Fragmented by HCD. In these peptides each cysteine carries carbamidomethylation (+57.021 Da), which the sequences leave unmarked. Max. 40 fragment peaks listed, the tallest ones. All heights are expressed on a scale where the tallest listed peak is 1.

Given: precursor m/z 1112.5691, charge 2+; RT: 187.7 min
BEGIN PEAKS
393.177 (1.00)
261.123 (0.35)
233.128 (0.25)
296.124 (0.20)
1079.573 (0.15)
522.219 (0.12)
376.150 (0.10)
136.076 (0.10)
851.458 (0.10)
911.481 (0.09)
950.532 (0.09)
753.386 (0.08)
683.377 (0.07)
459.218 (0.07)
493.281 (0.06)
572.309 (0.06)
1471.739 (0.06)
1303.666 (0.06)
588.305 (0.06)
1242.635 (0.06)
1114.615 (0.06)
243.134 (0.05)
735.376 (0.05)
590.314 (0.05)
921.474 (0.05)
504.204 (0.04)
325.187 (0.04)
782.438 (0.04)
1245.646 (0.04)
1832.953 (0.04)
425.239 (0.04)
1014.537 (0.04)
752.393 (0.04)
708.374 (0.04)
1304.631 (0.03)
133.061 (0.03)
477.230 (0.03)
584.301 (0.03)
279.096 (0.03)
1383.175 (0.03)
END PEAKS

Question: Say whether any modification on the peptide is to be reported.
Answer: No, nothing to report.

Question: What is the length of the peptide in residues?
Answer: Residue count: 20.

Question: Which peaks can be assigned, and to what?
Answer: 133.061 -> y(1) +N, 296.124 -> y(2) +Y, 393.177 -> y(3) +P, 522.219 -> y(4) +E, 1303.666 -> y(12), 1471.739 -> y(14) +PA, 243.134 -> b(2) +LE, 477.230 -> b(4) +FS, 590.314 -> b(5) +I, 753.386 -> b(6) +Y, 921.474 -> b(8) +PA, 1245.646 -> b(11) +PQV, 279.096 -> y(2)-NH3, 376.150 -> y(3)-NH3, 504.204 -> y(4)-H2O, 459.218 -> b(4)-H2O, 572.309 -> b(5)-H2O, 735.376 -> b(6)-H2O, 233.128 -> YP-CO internal, 261.123 -> YP internal, 325.187 -> PQV internal, 425.239 -> VVEP internal, 584.301 -> PQVSTA internal, 136.076 -> Imm-Y

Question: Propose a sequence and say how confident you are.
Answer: LEFSIYPAPQVSTAVVEPYN
Estimated confidence: confident, 99%
Alternative assignments: none close

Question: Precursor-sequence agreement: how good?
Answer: Error in ppm: +6.2 (calculated m/z 1112.5623).

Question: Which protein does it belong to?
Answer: Tubulin alpha-1A chain (TUBA1A, Q71U36), residues 167 to 186; the same sequence is also encoded elsewhere (other genes: 3).